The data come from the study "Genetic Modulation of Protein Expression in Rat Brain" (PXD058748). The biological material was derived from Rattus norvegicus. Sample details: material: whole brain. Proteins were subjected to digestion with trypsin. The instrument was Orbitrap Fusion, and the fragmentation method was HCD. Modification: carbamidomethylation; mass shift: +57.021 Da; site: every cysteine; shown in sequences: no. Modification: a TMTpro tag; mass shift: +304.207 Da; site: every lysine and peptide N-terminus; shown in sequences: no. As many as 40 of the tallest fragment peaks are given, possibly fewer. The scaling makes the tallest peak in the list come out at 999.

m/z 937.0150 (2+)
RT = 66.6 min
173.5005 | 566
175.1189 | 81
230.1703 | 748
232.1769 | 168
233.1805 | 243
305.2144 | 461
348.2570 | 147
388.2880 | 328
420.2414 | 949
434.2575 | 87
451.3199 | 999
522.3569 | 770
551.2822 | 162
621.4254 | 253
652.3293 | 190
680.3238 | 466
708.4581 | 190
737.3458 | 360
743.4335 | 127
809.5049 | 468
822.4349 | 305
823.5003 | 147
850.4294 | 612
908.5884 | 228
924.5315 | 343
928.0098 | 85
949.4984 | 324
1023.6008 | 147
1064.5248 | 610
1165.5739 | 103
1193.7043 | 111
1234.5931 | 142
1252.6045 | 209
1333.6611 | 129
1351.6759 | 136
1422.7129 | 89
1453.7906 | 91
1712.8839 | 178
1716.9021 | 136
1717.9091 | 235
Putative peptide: DMEGLVDTSVAK
Conf.: very high, 99%
PTMs: only the fixed ones; Elemental formula: C68[13C]14H139N15[15N]4O27S; Calculated mass: 1872.0160 Da; Mass error: -0.3 ppm; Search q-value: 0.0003; Species: Rattus norvegicus; Precursor neutral mass: 1872.015 Da; Order not shown by the fragments: none
Ions assigned:
m/z 451.3199: y1
m/z 522.3569: y2
m/z 621.4254: y3
m/z 708.4581: y4
m/z 809.5049: y5
m/z 924.5315: y6
m/z 1023.6008: y7
m/z 1193.7043: y9
m/z 1453.7906: y11
m/z 420.2414: b1
m/z 551.2822: b2
m/z 680.3238: b3
m/z 737.3458: b4
m/z 850.4294: b5
m/z 949.4984: b6
m/z 1064.5248: b7
m/z 1165.5739: b8
m/z 1252.6045: b9
m/z 1351.6759: b10
m/z 1422.7129: b11
m/z 1234.5931: b9-H2O
m/z 1333.6611: b10-H2O
m/z 652.3293: a3
m/z 822.4349: a5
m/z 928.0098: prec-H2O^2
m/z 305.2144: cleaved tag